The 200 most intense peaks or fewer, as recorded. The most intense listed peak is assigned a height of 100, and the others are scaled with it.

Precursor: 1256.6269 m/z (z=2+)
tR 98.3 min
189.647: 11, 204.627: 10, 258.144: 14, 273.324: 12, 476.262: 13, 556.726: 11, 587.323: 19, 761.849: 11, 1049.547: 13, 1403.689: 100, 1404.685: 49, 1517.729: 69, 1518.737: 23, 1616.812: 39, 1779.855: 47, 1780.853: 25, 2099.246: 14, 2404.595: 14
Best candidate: SVAFSLQYVNPEQTLTEEEVTK
Match confidence: 0.90
Modified residues: none | Molecular formula: C111H174N26O40 | Calculated mass: 2511.2381 Da | Precursor neutral mass: 2511.239 Da | Residues whose order the peaks leave open: S1-A3, F4-Q7, P11-Q13, T14-E18, E19-K22
Peak annotations: 258.144 = b3, 476.262 = y4, 587.323 = b6-H2O, 1049.547 = y9, 1403.689 = y12, 1404.685 = y12 isotope, 1517.729 = y13, 1518.737 = y13 isotope, 1616.812 = y14, 1779.855 = y15, 1780.853 = y15 isotope

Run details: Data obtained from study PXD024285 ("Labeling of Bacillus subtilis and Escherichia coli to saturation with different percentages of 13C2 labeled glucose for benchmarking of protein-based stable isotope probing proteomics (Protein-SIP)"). Species listed for the study: Escherichia coli and Bacillus subtilis subsp. subtilis 6051-HGW. Cell pellets lysed in SDS/DTT buffer at 95 °C, FASP tryptic digestion; 400-800 ng peptides on C18 precolumn and 50 cm PepMap C18 column, 140 min gradient, Q Exactive Plus, MS1 resolution 70,000, data-dependent MS/MS. Conditions of this sample: strain: ATCC 6051; material: cells; medium: Bacillus minimal medium with glucose; treatment: glucose-2-13C labeling; dose: 0% 13C2 glucose (natural abundance). Proteins were proteolysed with trypsin. Instrument: Q Exactive Plus, HCD.